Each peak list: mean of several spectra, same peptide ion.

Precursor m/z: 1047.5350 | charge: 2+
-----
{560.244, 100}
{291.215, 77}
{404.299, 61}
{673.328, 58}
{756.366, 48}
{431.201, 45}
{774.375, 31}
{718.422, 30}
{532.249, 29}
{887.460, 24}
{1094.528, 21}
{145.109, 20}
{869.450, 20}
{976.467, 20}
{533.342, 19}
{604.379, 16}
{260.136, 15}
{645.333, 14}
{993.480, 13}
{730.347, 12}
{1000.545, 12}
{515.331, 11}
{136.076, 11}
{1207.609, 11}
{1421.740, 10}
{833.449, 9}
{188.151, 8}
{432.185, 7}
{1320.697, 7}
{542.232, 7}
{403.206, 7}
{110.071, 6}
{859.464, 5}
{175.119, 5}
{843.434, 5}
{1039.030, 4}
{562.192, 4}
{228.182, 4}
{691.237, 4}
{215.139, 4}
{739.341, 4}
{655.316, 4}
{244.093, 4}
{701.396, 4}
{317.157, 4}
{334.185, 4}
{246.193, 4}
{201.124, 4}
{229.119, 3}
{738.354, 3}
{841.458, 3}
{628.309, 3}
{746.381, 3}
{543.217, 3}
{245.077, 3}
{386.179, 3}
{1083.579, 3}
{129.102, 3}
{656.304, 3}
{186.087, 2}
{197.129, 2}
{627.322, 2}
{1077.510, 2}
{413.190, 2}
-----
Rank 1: (+144.10)-DGNELTLLTC(+57.02)DNAEIK(+144.10)
Estimated confidence: very high
Chemical formula: C82[13C]6H148N22[15N]2O32S; Share of listed intensity explained: 86%; Cleavages seen: 15 of 15; Residues whose order the peaks leave open: none
Peak annotations: 145.11: cleaved tag, 186.09: int. NA, 197.13: int. LT-H2O, 215.14: int. LT, 244.09: int. NE, 260.14: b1, 291.22: y1, 317.16: b2, 403.21: a3, 404.30: y2, 413.19: b3-H2O, 431.20: b3, 515.33: y3-H2O, 532.25: a4, 533.34: y3, 542.23: b4-H2O, 543.22: b4-NH3, 560.24: b4, 604.38: y4, 645.33: a5, 655.32: b5-H2O, 656.30: b5-NH3, 673.33: b5, 701.40: y5-NH3, 718.42: y5, 746.38: a6, 756.37: b6-H2O, 774.38: b6, 833.45: y6, 859.46: a7, 869.45: b7-H2O, 887.46: b7, 993.48: y7, 1000.55: b8, 1039.03: precursor-NH3(2+), 1077.51: y8-NH3, 1083.58: b9-H2O, 1094.53: y8, 1207.61: y9, 1320.70: y10, 1421.74: y11

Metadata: The sample derives from Plasmodium falciparum. Frag. method: HCD.